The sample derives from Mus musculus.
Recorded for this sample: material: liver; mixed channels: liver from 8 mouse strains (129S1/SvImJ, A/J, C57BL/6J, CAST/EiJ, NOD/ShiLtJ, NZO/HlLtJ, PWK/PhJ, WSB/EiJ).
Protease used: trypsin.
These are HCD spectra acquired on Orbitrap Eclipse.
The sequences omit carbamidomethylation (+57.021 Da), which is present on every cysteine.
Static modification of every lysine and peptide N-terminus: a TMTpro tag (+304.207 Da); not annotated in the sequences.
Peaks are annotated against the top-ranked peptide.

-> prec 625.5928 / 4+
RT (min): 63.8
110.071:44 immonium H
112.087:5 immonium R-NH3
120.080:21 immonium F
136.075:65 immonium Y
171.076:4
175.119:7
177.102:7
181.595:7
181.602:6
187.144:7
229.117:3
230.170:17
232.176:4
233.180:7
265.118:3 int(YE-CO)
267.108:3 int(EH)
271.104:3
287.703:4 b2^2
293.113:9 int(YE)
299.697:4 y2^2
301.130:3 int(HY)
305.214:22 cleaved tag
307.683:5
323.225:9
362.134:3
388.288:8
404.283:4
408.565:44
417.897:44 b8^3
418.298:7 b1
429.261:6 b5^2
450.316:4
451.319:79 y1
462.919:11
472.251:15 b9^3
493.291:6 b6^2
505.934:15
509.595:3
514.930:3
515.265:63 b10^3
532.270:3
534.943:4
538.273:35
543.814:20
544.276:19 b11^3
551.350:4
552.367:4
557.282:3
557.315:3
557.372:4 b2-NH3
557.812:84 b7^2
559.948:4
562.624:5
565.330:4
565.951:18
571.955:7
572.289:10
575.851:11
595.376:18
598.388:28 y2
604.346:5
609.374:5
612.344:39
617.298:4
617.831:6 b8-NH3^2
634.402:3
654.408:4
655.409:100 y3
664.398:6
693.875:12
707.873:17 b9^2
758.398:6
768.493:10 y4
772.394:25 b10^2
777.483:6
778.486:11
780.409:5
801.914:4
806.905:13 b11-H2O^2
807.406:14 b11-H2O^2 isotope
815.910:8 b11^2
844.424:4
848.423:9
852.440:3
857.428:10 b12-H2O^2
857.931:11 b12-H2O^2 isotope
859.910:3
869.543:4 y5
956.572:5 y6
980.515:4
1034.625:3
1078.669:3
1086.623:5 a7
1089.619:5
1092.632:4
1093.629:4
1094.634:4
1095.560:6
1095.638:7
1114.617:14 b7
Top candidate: IRPGEQEHYESTIGFK (0.99)
Modified residues: only the fixed ones | Chemical formula: C100[13C]14H177N25[15N]4O33 | Monoisotopic mass: 2498.3415 Da | Share of listed intensity explained: 61% | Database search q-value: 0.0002 | Order not fixed by the main ion series: P3-E5